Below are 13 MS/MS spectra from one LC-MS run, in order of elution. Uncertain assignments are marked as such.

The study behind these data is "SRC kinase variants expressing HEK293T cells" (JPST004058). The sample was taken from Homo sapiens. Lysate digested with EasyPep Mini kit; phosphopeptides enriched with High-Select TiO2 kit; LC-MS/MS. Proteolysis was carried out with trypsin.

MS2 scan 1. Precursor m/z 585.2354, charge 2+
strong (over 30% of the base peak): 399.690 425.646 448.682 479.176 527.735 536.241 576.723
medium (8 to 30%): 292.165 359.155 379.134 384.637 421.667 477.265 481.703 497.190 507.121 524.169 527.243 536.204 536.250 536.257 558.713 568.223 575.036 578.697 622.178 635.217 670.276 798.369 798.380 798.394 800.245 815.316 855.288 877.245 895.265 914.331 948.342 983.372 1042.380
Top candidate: WSHS(ph)DSDKK
Probability: 95%
Precursor mass error: +1.1 ppm; Bond coverage: 4 of 8; Residues whose order the peaks leave open: H3-D5, S6-D7
Marked peaks:
y7-H3PO4^2: 399.690
precursor-NH3^2: 576.723
y7^2: 448.682
y7-H3PO4: 798.369
precursor-H3PO4^2: 536.250
internal SHS(ph)D: 507.121
y8: 983.372
y4: 477.265
b7-H2O: 877.245
b7: 895.265

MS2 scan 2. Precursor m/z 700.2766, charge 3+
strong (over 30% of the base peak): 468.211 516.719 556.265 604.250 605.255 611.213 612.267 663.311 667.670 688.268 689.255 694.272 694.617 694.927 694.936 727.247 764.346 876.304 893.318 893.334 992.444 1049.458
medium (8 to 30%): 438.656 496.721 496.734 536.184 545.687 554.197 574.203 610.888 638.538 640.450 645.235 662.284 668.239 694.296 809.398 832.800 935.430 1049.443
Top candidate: KMSGGS(ph)TM(ox)SSGGGNTNNSNSK
Probability: 35%
Competing matches: KMS(ph)GGSTM(ox)SSGGGNTNNSNSK - 25%; KM(ox)SGGST(ph)MSSGGGNTNNSNSK - 15%; KMSGGST(ph)M(ox)SSGGGNTNNSNSK - 5%
These differ only in where the modification sits.
Marked peaks under the best match:
precursor-H2O^3: 694.272
y13^2: 612.267
y10: 992.444
y11: 1049.458
b13^2: 611.213
b8: 876.304
y6: 663.311
y9^2: 468.211
y11-NH3^2: 516.719
y7: 764.346
y9: 935.430
y10^2: 496.721
b11-NH3^2: 545.687
b14^2: 668.239
b17^2: 832.800
b12-NH3^2: 574.203
b11^2: 554.197
b8^2: 438.656

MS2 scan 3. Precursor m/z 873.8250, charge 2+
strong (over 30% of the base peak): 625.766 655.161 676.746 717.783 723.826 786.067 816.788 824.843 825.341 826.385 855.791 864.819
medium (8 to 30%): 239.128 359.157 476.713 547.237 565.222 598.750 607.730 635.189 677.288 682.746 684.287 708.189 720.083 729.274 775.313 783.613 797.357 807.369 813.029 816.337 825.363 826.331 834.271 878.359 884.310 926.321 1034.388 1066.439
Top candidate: VDDS(ph)PSTSGGSSDGDQR
Probability: 95%
Precursor mass error: -1.3 ppm; Bond coverage: 5 of 16; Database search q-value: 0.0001; Residues whose order the peaks leave open: V1-S4, P5-S6, T7-S8, G10-S11, S12-R17
Marked peaks:
precursor-H3PO4^2 isotope: 825.341
precursor-H3PO4^2: 824.843
precursor-H2O^2: 864.819
y13^2: 625.766
y11: 1066.439
b9: 926.321
y9: 878.359
b7-H3PO4: 684.287
y6: 677.288

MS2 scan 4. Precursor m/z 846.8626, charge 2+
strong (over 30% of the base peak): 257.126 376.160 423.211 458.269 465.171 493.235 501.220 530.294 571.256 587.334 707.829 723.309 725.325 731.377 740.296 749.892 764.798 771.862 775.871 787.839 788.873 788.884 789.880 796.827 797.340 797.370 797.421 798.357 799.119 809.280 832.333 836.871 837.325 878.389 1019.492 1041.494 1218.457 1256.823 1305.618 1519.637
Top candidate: ENQQAT(ph)SGPNQPSVR
Probability: 60%
Competing matches: ENQQATS(ph)GPNQPSVR - 30%
These differ only in where the modification sits.
Marked peaks under the best match:
y13^2: 725.325
y4: 458.269
b5: 571.256
y7: 797.421
b11-NH3: 1218.457

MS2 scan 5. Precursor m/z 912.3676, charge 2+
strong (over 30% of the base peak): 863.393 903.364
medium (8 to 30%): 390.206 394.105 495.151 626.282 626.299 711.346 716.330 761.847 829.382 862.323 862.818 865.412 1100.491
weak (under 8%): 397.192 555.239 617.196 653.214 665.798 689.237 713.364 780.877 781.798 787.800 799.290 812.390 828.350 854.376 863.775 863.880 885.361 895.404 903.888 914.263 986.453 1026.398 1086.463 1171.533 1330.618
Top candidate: S(ph)PETGTAGGSSTASYSAGR
Probability: 85%
Precursor mass error: -9.0 ppm; Bond coverage: 8 of 18; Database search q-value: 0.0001; Residues whose order the peaks leave open: S1-E3, G5-T6, A13-Y15, S16-R19
Marked peaks:
precursor-H3PO4^2: 863.393
precursor-H2O^2: 903.364
y12: 1100.491
b4: 495.151
y7: 711.346
b3: 394.105
y4: 390.206
b7-H3PO4: 626.282
b13-H3PO4: 1086.463
y8: 812.390
y13: 1171.533
y10: 986.453
b6-H3PO4: 555.239
b6: 653.214

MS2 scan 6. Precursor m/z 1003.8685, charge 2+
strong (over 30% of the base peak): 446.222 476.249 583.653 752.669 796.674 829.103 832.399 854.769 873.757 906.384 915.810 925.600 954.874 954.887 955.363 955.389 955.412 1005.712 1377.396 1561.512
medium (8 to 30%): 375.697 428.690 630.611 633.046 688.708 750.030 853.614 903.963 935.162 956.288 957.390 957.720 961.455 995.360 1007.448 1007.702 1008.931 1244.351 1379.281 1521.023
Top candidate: GS(ph)ETGSET(ph)HESDLAPSDK
Probability: 25%
Competing matches: GSET(ph)GSET(ph)HESDLAPSDK - 15%; GSETGS(ph)ET(ph)HESDLAPSDK - 5%; GS(ph)ETGS(ph)ETHESDLAPSDK - 5%
These differ only in where the modification sits.
Marked peaks under the best match:
precursor-H3PO4^2: 954.874
b14: 1561.512
y4: 446.222
y8: 832.399
b12: 1377.396
precursor-NH3^2: 995.360
b11-H2O: 1244.351
y9: 961.455

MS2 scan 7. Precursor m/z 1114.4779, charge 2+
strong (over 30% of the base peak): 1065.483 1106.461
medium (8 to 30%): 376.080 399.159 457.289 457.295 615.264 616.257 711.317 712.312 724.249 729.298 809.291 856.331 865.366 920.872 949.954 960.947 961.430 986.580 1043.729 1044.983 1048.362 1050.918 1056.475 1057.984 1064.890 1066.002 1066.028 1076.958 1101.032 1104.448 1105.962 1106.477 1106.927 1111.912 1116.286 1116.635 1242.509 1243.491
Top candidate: AVAEEDNGSIGEETDSS(ph)PGRK
Probability: 80%
Competing matches: AVAEEDNGSIGEETDS(ph)SPGRK - 10%
These differ only in where the modification sits.
Marked peaks under the best match:
precursor-H3PO4^2: 1065.483
precursor-NH3^2 isotope: 1106.461
y17-NH3^2: 920.872
precursor-NH3^2: 1105.962
b7: 729.298
y6: 711.317
y4: 457.289
b9-NH3: 856.331
y11: 1242.509
b6: 615.264

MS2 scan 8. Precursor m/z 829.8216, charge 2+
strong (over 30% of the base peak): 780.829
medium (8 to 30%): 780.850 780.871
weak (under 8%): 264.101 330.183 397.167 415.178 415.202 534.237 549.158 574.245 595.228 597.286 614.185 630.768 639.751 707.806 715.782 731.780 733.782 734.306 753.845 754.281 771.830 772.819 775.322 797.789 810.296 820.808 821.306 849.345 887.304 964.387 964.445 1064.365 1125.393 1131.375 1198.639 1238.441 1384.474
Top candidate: HDGRESFES(ph)EEEK
Probability: 50%
Competing matches: HDGRES(ph)FESEEEK - 40%
These differ only in where the modification sits.
Marked peaks under the best match:
precursor-H3PO4^2: 780.829
precursor-NH3^2: 821.306
precursor-H2O^2: 820.808
b7^2: 415.178
y8: 1064.365
y4: 534.237
b9: 1125.393

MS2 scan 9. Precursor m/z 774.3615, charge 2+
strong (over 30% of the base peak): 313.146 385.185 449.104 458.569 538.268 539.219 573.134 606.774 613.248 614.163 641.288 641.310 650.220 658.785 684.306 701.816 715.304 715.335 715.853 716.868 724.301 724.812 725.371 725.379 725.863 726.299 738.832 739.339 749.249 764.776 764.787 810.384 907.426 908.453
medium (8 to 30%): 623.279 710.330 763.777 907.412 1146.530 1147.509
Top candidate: AGPSAQEPGSQT(ph)PLK
Probability: 85%
Competing matches: AGPSAQEPGS(ph)QTPLK - 5%
These differ only in where the modification sits.
Precursor mass error: +3.6 ppm; Bond coverage: 6 of 14; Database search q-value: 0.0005; Residues whose order the peaks leave open: P3-S4, A5-E7, G9-Q11, T12-K15
Marked peaks under the best match:
y8: 907.426
y7: 810.384
b4: 313.146
b7: 641.288
y14^2 isotope: 739.339
precursor-H3PO4^2: 725.371
y4: 538.268
y13-NH3^2: 701.816
y14^2: 738.832
y13^2: 710.330
b7-H2O: 623.279
y10-NH3: 1147.509
y10-H2O: 1146.530

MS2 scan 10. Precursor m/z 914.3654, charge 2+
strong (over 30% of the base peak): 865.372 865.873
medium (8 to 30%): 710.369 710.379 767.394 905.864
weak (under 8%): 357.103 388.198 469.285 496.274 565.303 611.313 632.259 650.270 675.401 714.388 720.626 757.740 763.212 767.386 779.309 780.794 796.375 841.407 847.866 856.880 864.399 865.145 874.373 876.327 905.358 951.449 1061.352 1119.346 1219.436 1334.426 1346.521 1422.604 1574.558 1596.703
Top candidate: AC(cam)VRTEC(cam)GDC(cam)HFC(cam)R
Probability: 60%
Marked peaks:
precursor-NH3^2: 905.864
y5: 779.309
precursor-H2O^2: 905.358
b11: 1346.521
y6-H2O: 876.327

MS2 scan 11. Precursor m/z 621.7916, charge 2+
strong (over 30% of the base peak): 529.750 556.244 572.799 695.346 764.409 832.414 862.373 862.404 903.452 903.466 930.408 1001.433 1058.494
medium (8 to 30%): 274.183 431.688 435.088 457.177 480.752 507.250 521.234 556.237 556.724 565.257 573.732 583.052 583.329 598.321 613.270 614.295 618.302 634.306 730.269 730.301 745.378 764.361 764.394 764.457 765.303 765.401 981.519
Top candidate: LQASLS(ph)SSDVR
Probability: 55%
Competing matches: LQASLSS(ph)SDVR - 25%; LQASLSSS(ph)DVR - 20%
These differ only in where the modification sits.
Marked peaks under the best match:
y9: 1001.433
y8-H3PO4: 832.414
precursor-H3PO4^2: 572.799
y10-H2O^2: 556.244
y8: 930.408
y9-H3PO4: 903.452
y2: 274.183
y6: 730.269
y10^2: 565.257
y10-NH3^2: 556.724
y7-H3PO4: 745.378
precursor-NH3^2: 613.270

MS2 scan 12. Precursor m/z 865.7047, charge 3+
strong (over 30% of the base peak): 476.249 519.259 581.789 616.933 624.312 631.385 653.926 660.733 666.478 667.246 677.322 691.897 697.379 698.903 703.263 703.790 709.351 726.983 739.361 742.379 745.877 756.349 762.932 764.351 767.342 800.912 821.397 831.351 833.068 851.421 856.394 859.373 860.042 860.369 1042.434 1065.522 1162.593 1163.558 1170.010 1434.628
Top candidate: EQGTES(ph)RSS(ph)TPLPTISSSAENTR
Probability: 10%
Competing matches: EQGTES(ph)RSST(ph)PLPTISSSAENTR - 10%; EQGT(ph)ESRSS(ph)TPLPTISSSAENTR - 10%; EQGT(ph)ESRSST(ph)PLPTISSSAENTR - 10%
These differ only in where the modification sits.
Marked peaks under the best match:
precursor-NH3^3 isotope: 860.369
y11^2: 581.789
y7: 764.351
precursor-NH3^3: 860.042
b11^2: 660.733
b14-H3PO4^2: 767.342
y4: 519.259
y11: 1162.593
y10: 1065.522
y6: 677.322

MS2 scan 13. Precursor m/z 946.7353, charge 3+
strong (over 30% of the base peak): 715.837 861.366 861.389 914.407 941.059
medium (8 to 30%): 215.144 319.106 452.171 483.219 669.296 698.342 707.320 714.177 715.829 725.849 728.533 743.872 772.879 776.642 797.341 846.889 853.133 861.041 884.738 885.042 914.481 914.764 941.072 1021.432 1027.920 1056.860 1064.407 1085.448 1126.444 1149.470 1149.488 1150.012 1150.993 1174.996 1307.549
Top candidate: ADAPDAGAQSDSELPSY(ph)HQNDVSLDR
Probability: 25%
Competing matches: ADAPDAGAQSDS(ph)ELPSYHQNDVSLDR - 10%; ADAPDAGAQS(ph)DSELPSYHQNDVSLDR - 10%; ADAPDAGAQSDSELPSYHQNDVS(ph)LDR - 10%
These differ only in where the modification sits.
Marked peaks under the best match:
precursor-NH3^3: 941.059
y20^2: 1149.488
b8: 669.296
y17^2: 1021.432
y18^2: 1085.448
b9: 797.341
b5-H2O: 452.171